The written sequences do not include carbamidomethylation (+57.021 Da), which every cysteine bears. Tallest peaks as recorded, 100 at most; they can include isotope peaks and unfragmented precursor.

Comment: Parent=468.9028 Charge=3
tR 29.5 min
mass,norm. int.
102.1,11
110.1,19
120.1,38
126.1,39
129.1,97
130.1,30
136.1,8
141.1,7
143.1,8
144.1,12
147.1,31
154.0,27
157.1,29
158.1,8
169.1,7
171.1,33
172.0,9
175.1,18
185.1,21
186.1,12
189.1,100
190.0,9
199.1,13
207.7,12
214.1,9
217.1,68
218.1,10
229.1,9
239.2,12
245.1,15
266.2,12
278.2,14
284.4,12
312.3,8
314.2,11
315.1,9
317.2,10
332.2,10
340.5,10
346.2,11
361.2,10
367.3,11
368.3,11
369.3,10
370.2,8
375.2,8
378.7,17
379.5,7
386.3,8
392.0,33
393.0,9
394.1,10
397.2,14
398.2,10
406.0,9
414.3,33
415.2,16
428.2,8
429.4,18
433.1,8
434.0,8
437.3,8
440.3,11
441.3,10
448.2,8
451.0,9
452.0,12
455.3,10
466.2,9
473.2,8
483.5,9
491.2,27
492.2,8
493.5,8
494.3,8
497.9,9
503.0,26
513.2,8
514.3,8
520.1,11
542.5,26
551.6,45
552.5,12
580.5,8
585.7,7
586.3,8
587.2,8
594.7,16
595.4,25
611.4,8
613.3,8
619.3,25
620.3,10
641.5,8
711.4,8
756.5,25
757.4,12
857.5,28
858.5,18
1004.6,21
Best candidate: SESPFTHKVNMK
How sure: 99%
Other possibilities: none in contention
Mods: none | Elemental formula: C61H97N17O19S | Precursor error: -0.1 ppm | Bond coverage: 9 of 11 | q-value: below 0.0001 | From protein: Nexilin (Nexn, Q7TPW1) | Residues whose order the peaks leave open: S1-E2, V9-N10
What each peak is: y1 = 147.1, y2 = 278.2, y4 = 491.2, y5 = 619.3, y6 = 756.5, y6^2 = 378.7, y7 = 857.5, y7^2 = 429.4, y8 = 1004.6, y8^2 = 503.0, y9^2 = 551.6, b2 = 217.1, y1-18 = 129.1, y3-17 = 375.2, b2-18 = 199.1, a2 = 189.1, imm(H) = 110.1, imm(F) = 120.1, y4+i = 492.2, y5+i = 620.3, y6+i = 757.4, y7+i = 858.5

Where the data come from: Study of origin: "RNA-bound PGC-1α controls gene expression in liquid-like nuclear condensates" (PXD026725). Derived from Mus musculus. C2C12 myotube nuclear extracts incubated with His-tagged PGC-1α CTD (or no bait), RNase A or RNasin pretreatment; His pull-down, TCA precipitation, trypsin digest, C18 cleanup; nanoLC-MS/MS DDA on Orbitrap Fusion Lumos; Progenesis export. Peptides were produced with trypsin as the protease. MS2 resolution: low (0.5 m/z tolerance).